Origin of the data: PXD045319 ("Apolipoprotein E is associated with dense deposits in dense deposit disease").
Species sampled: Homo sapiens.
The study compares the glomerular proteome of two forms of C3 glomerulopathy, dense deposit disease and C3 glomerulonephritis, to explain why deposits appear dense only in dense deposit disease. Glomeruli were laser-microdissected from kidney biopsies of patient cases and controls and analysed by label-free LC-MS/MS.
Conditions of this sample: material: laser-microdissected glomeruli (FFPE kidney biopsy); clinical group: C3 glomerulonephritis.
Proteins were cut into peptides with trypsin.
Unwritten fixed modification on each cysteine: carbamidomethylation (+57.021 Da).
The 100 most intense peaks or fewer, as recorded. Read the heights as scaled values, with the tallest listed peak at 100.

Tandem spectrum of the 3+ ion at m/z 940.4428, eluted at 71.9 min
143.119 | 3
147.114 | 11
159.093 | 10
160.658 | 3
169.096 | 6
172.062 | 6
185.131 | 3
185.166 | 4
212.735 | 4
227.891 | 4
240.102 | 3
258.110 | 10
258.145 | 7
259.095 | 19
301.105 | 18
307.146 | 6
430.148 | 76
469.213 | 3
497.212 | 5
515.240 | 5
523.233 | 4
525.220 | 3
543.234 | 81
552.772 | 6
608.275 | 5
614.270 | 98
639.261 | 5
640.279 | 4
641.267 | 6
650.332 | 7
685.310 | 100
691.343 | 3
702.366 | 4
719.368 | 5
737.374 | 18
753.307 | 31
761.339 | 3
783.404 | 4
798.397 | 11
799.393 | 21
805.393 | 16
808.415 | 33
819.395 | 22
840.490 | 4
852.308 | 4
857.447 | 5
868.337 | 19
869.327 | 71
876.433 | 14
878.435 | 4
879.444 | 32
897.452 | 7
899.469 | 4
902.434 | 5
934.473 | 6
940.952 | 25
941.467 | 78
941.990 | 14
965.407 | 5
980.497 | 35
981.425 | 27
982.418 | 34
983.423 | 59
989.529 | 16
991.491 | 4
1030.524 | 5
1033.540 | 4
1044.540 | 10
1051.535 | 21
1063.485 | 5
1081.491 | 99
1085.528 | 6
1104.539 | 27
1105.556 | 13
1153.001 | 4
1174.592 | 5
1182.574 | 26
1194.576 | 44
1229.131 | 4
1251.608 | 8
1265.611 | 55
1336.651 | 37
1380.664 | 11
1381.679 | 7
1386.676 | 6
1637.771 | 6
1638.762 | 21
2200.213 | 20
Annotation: -
Top hit: unknown